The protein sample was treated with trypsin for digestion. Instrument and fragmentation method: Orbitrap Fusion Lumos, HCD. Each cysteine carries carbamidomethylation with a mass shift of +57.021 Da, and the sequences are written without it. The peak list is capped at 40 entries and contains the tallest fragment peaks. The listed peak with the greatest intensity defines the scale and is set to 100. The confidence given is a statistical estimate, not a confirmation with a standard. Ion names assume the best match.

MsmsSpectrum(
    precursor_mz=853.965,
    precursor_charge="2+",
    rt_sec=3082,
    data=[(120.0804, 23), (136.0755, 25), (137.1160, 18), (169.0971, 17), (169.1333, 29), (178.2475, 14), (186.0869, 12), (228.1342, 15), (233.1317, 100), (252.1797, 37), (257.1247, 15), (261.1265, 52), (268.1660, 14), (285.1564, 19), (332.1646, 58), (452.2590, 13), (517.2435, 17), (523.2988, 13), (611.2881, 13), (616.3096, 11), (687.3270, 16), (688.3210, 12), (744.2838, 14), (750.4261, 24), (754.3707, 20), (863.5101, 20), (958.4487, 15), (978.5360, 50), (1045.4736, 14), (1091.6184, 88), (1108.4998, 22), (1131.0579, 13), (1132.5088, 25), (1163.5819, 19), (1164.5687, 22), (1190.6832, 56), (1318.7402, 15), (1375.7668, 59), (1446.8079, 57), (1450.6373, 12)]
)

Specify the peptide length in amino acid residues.
Peptide length = 16 residues.

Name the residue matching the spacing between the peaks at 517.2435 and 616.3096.
The step is 99.0661; valine (V) has residue mass 99.0684 and matches it.

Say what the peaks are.
252.1797: y2 +PK[Label:13C(6)15N(2)]
452.2590: y4 +AE
523.2988: y5 +A
750.4261: y7 +NL
863.5101: y8 +I
978.5360: y9 +D
1091.6184: y10 +L
1190.6832: y11 +V
1318.7402: y12 +Q
1375.7668: y13 +G
1446.8079: y14 +A
261.1265: b2 +M[Oxidation]I
332.1646: b3 +A
517.2435: b5 +GQ
616.3096: b6 +V
137.1160: y1-H2O
268.1660: b3-CH4SO
233.1317: a2
186.0869: GQ internal
228.1342: QV internal
257.1247: AGQ internal
285.1564: GQV internal

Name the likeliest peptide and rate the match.
M[Oxidation]IAGQVLDINLAAEPK[Label:13C(6)15N(2)]
Reliability: confident
Other possibilities: none

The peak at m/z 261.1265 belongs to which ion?
The peak at m/z 261.1265 is assigned to b2, which represents the first 2 residues (MI), charge 1+.

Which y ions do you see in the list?
y2, y4, y5, y7, y8, y9, y10, y11, y12, y13 and y14.

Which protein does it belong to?
Heterogeneous nuclear ribonucleoproteins C1/C2 (HNRNPC, P07910), residues 74 to 89.

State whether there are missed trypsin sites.
Count: 0.